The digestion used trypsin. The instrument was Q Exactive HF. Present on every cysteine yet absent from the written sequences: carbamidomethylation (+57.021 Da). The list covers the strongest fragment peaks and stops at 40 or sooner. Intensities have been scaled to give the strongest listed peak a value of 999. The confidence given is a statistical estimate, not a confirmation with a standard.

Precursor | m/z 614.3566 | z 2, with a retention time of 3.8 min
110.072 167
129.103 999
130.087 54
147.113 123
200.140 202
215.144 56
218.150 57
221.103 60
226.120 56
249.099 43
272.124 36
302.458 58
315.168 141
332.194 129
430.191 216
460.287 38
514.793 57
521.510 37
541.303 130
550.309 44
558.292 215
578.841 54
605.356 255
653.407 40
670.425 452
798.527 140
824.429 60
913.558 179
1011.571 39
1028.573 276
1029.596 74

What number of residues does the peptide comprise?
Number of residues: 11.

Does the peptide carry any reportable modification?
No, there is none to report.

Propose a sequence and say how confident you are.
AKDDKPLKNAK
Confidence: firm

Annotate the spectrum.
129.10 (y1-18); 130.09 (y1-17); 147.11 (y1); 200.14 (b2); 218.15 (y2); 315.17 (b3); 332.19 (y3); 430.19 (b4); 460.29 (y4); 514.79 (y9^2); 541.30 (b10^2); 558.29 (b5); 578.84 (y10^2); 605.36 (p-18^2); 653.41 (y6-17); 670.43 (y6); 798.53 (y7); 913.56 (y8); 1028.57 (y9)

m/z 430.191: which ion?
The peak at m/z 430.191 comes from b4, that is, the first 4 residues (AKDD), charge 1+.

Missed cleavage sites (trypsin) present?
Yes, 2: after K2 and K8.